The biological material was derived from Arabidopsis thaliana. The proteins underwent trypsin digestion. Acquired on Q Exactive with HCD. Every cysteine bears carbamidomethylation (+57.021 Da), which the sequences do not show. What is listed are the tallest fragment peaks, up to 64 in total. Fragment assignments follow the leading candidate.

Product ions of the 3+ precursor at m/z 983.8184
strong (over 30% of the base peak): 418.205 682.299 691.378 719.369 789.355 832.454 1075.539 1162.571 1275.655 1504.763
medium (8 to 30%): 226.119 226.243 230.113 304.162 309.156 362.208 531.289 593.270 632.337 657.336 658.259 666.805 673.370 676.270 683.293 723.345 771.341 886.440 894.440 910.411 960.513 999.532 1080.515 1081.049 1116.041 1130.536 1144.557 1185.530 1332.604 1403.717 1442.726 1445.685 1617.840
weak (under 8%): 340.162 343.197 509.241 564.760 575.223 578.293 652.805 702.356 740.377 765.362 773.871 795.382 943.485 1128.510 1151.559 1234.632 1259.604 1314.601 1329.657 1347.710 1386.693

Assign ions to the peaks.
y2 +ER	304.16
y3 +N	418.21
y4 +L	531.29
y5 +T	632.34
y6 +S	719.37
y7 +I	832.45
y8 +Q	960.51
y9 +D	1075.54
y10 +S	1162.57
y11 +L	1275.66
y12 +Q	1403.72
y12++	702.36
y13 +T	1504.76
y14 +I	1617.84
y19++	1081.05
b6	575.22
b7 +T	676.27
b8 +L	789.36
b11 +PNQ	1128.51
b12 +G	1185.53
b13 +F	1332.60
b14 +I	1445.69
y8-NH3	943.49
y10-H2O	1144.56
y12-NH3	1386.69
b4-H3PO4	309.16
b7-H3PO4	578.29
b7-H2O	658.26
b8-H3PO4	691.38
b8-H2O	771.34
b13-H3PO4	1234.63
b13-H2O	1314.60
b14-H3PO4	1347.71
int. TQ	230.11
int. PNQ	340.16
int. ITQ	343.20
int. FIT	362.21
int. PNQGFI	657.34

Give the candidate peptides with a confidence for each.
APAS(ph)PATLPNQGFITQLSDQISTLNER
Probability correct: 0.95

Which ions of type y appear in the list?
y2, y3, y4, y5, y6, y7, y8, y9, y10, y11, y12, y13, y14 and y19.

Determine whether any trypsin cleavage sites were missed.
No missed sites.